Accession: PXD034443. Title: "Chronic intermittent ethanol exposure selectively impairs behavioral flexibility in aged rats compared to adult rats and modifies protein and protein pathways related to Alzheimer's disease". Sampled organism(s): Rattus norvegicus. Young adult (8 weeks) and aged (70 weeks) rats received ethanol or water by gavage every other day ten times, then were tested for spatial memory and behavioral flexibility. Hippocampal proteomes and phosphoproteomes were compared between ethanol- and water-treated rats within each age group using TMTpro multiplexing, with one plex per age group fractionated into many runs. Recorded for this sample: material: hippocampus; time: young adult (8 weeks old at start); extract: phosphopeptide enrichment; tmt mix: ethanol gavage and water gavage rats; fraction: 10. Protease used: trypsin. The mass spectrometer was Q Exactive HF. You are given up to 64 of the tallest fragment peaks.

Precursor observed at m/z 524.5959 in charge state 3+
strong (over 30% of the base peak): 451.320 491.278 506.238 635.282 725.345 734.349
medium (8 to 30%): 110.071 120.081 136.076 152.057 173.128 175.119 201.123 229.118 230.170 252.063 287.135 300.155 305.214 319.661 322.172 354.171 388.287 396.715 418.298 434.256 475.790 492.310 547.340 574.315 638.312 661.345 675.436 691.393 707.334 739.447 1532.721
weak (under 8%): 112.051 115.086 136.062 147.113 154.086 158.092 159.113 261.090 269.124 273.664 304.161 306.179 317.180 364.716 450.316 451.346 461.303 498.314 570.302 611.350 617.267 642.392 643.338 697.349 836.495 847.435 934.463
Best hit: [TMTpro]-EGM[Oxidation]SIVEAMER [99%]
Mods: a TMTpro tag on the N-terminus and oxidation on M3
Formula: C58[13C]7H111N15[15N]2O23S2
Calculated mass: 1570.7656 Da
Intensity explained: 51%
Measured neutral mass: 1570.766 Da
Stretches of unproven order: A8-M9
Ion assignments: y1-NH3 (158.092); internal-SI-CO (173.128); y1 (175.119); internal-SI (201.123); internal-VE (229.118); internal-ME (261.090); y2-NH3 (287.135); internal-VEA (300.155); y2 (304.161); whole tag (305.214); b1 (434.256); b2 (491.278); y4 (506.238); b3-CH4SO (574.315); y5-H2O (617.267); y5 (635.282); b3 (638.312); b4-CH4SO (661.345); a4 (697.349); b4-H2O (707.334); b4 (725.345); y6 (734.349); y7 (847.435); y8 (934.463)